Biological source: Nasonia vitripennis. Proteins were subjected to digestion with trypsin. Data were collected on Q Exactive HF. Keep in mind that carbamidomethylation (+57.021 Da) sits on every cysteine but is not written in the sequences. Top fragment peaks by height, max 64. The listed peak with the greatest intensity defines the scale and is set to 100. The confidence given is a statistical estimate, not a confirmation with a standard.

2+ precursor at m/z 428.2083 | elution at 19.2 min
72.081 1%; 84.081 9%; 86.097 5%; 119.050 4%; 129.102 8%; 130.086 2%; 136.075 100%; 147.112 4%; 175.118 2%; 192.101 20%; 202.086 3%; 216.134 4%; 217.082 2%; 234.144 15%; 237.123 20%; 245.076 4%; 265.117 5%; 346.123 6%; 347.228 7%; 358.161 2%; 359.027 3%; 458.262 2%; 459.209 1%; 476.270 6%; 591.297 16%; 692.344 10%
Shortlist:
1) YTDELSK | 0.99
Mods: none; Error: -0.1 ppm; Share of listed intensity explained: 88%; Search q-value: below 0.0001; Observed mass: 854.402 Da; Order not shown by the fragments: none
Labelled peaks:
y1+	147.112
y2+	234.144
y3+	347.228
y4+	476.270
y5+	591.297
y6+	692.344
b2+	265.117
y1-H2O+	129.102
y1-NH3+	130.086
y2-H2O+	216.134
y4-H2O+	458.262
a2+	237.123
int(TD)	217.082
int(DE)	245.076
int(TDE)	346.123
int(DEL)	358.161
int(TDEL)	459.209
Imm-K-NH3	84.081
Imm-L/I	86.097
Imm-Y	136.075